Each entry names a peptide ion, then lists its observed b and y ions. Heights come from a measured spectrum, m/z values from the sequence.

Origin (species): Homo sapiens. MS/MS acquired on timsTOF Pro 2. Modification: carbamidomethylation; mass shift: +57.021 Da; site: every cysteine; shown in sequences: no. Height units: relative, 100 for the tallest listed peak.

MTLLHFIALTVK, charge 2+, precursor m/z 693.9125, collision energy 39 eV
1) 460.313 (31) <y4>
2) 531.350 (62) <y5>
3) 596.323 (86) <b5>
4) 644.434 (49) <y6>
5) 743.391 (30) <b6>
6) 791.503 (55) <y7>
7) 856.475 (100) <b7>
8) 927.512 (42) <b8>
9) 928.561 (22) <y8>
10) 1041.646 (48) <y9>

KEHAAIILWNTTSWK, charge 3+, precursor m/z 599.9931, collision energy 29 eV
1) 325.685 (45) <b6++>
2) 420.224 (20) <y3>
3) 438.769 (43) <b8++>
4) 466.241 (41) <b4>
5) 518.267 (43) <y8++>
6) 521.272 (33) <y4>
7) 531.808 (27) <b9++>
8) 537.278 (44) <b5>
9) 622.320 (33) <y5>
10) 650.362 (100) <b6>
11) 736.362 (43) <y6>
12) 763.446 (82) <b7>
13) 876.530 (40) <b8>
14) 922.442 (76) <y7>
15) 1035.526 (57) <y8>
16) 1062.609 (25) <b9>
17) 1148.610 (22) <y9>
18) 1261.694 (4) <y10>

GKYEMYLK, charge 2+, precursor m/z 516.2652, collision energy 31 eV
1) 260.197 (29) <y2>
2) 349.187 (47) <b3>
3) 423.260 (43) <y3>
4) 478.230 (49) <b4>
5) 554.301 (44) <y4>
6) 609.270 (59) <b5>
7) 683.343 (100) <y5>
8) 772.333 (55) <b6>
9) 846.407 (65) <y6>
10) 885.417 (33) <b7>

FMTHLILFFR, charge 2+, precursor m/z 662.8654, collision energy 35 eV
1) 279.116 (15) <b2>
2) 322.187 (9) <y2>
3) 380.164 (21) <b3>
4) 469.256 (39) <y3>
5) 517.223 (27) <b4>
6) 582.340 (46) <y4>
7) 630.307 (29) <b5>
8) 695.424 (74) <y5>
9) 743.391 (13) <b6>
10) 808.508 (100) <y6>
11) 856.475 (25) <b7>
12) 945.567 (56) <y7>
13) 1003.543 (7) <b8>
14) 1046.615 (26) <y8>
15) 1177.655 (20) <y9>

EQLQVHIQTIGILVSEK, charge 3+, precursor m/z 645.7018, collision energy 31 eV
1) 258.108 (72) <b2>
2) 429.768 (30) <y8++>
3) 499.251 (27) <b4>
4) 539.288 (58) <b9++>
5) 575.340 (83) <y5>
6) 718.927 (64) <y13++>
7) 745.445 (18) <y7>
8) 782.956 (63) <y14++>
9) 839.499 (100) <y15++>
10) 858.529 (42) <y8>
11) 903.528 (55) <y16++>
12) 959.577 (72) <y9>
13) 1087.636 (8) <y10>

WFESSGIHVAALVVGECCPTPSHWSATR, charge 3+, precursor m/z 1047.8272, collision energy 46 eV
1) 334.155 (73) <b2>
2) 463.198 (43) <b3>
3) 649.830 (69) <b12++>
4) 650.299 (100) <y11++>
5) 694.283 (64) <b6>
6) 748.898 (83) <b14++>
7) 757.374 (69) <y6>
8) 807.367 (70) <b7>
9) 823.346 (70) <y14++>
10) 844.406 (51) <y7>
11) 941.459 (42) <y8>
12) 944.426 (55) <b8>
13) 1001.961 (78) <b18++>
14) 1042.506 (77) <y9>
15) 1043.495 (58) <b9>
16) 1050.488 (54) <b19++>
17) 1099.528 (17) <y20++>
18) 1101.011 (85) <b20++>
19) 1139.559 (29) <y10>
20) 1168.057 (58) <y21++>
21) 1253.110 (81) <y23++>
22) 1261.583 (85) <b23++>
23) 1298.653 (39) <b12>
24) 1299.590 (51) <y11>
25) 1340.142 (85) <y25++>
26) 1404.663 (42) <y26++>
27) 1459.620 (34) <y12>
28) 1484.181 (9) <b27++>
29) 1496.790 (39) <b14>
30) 1645.685 (18) <y14>
31) 1682.854 (48) <b16>

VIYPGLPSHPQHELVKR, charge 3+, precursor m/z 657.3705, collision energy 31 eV
1) 376.223 (46) <b3>
2) 515.366 (38) <y4>
3) 644.409 (37) <y5>
4) 664.365 (73) <y11++>
5) 749.418 (19) <y13++>
6) 781.468 (37) <y6>
7) 784.915 (55) <b14++>
8) 797.944 (100) <y14++>
9) 879.476 (37) <y15++>
10) 1006.579 (23) <y8>
11) 1327.723 (14) <y11>

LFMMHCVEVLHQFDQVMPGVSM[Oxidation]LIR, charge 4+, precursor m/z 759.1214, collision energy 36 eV
1) 444.752 (75) <y8++>
2) 548.323 (34) <y4>
3) 635.354 (49) <y5>
4) 660.300 (77) <b5>
5) 699.330 (90) <b11++>
6) 734.423 (61) <y6>
7) 791.444 (27) <y7>
8) 820.330 (48) <b6>
9) 836.893 (66) <b13++>
10) 888.497 (90) <y8>
11) 958.436 (19) <b15++>
12) 1007.970 (100) <b16++>
13) 1073.491 (56) <b17++>
14) 1147.510 (49) <b9>
15) 1397.653 (51) <b11>

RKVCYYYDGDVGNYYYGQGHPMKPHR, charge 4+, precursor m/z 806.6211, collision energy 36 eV
1) 272.655 (78) <b4++>
2) 384.272 (100) <b3>
3) 435.718 (85) <b6++>
4) 544.283 (34) <y9++>
5) 544.302 (52) <b4>
6) 574.763 (54) <b8++>
7) 654.325 (55) <y11++>
8) 660.788 (76) <b10++>
9) 707.366 (89) <b5>
10) 710.322 (61) <b11++>
11) 735.857 (73) <y12++>
12) 765.419 (40) <y6>
13) 795.854 (52) <b13++>
14) 817.388 (81) <y13++>
15) 870.429 (84) <b6>
16) 874.410 (62) <y14++>
17) 902.478 (7) <y7>
18) 902.920 (93) <y15++>
19) 1009.968 (81) <y17++>
20) 1033.492 (38) <b7>
21) 1038.479 (42) <y18++>
22) 1095.992 (71) <y19++>
23) 1148.519 (7) <b8>
24) 1177.524 (59) <y20++>
25) 1320.568 (32) <b10>

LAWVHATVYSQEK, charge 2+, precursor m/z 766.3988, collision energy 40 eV
1) 491.246 (56) <y4>
2) 607.335 (100) <b5>
3) 678.372 (48) <b6>
4) 854.425 (69) <y7>
5) 925.463 (68) <y8>
6) 1062.521 (54) <y9>
7) 1161.590 (35) <y10>
8) 1347.669 (20) <y11>

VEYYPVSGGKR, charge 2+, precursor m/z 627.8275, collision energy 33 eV
1) 360.235 (32) <y3>
2) 392.182 (33) <b3>
3) 417.257 (38) <y4>
4) 504.289 (27) <y5>
5) 555.245 (31) <b4>
6) 603.357 (26) <y6>
7) 700.410 (100) <y7>
8) 751.366 (24) <b6>
9) 838.398 (26) <b7>
10) 863.473 (37) <y8>
11) 1026.537 (12) <y9>
12) 1155.579 (19) <y10>

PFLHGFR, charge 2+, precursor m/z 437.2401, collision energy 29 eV
1) 245.128 (35) <b2>
2) 322.187 (42) <y2>
3) 379.209 (62) <y3>
4) 495.271 (45) <b4>
5) 516.268 (52) <y4>
6) 629.352 (56) <y5>
7) 776.420 (100) <y6>

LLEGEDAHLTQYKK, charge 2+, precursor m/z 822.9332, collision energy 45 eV
1) 227.175 (56) <b2>
2) 275.208 (60) <y2>
3) 356.218 (44) <b3>
4) 438.271 (35) <y3>
5) 542.282 (43) <b5>
6) 566.330 (54) <y4>
7) 657.309 (40) <b6>
8) 667.377 (67) <y5>
9) 728.346 (39) <b7>
10) 780.461 (54) <y6>
11) 865.405 (39) <b8>
12) 917.520 (100) <y7>
13) 978.489 (40) <b9>
14) 988.557 (33) <y8>
15) 1079.537 (60) <b10>
16) 1103.584 (42) <y9>
17) 1207.595 (27) <b11>
18) 1232.627 (59) <y10>
19) 1289.648 (39) <y11>
20) 1370.659 (42) <b12>
21) 1418.691 (34) <y12>

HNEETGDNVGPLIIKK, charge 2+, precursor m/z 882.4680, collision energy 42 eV
1) 275.208 (45) <y2>
2) 381.152 (24) <b3>
3) 388.292 (37) <y3>
4) 501.376 (61) <y4>
5) 510.194 (28) <b4>
6) 611.242 (46) <b5>
7) 711.513 (53) <y6>
8) 768.534 (100) <y7>
9) 783.290 (48) <b7>
10) 897.333 (29) <b8>
11) 981.646 (33) <y9>
12) 996.402 (31) <b9>
13) 1053.423 (21) <b10>
14) 1153.694 (35) <y11>
15) 1254.742 (13) <y12>
16) 1263.560 (54) <b12>
17) 1376.644 (30) <b13>
18) 1383.784 (12) <y13>
19) 1489.728 (22) <b14>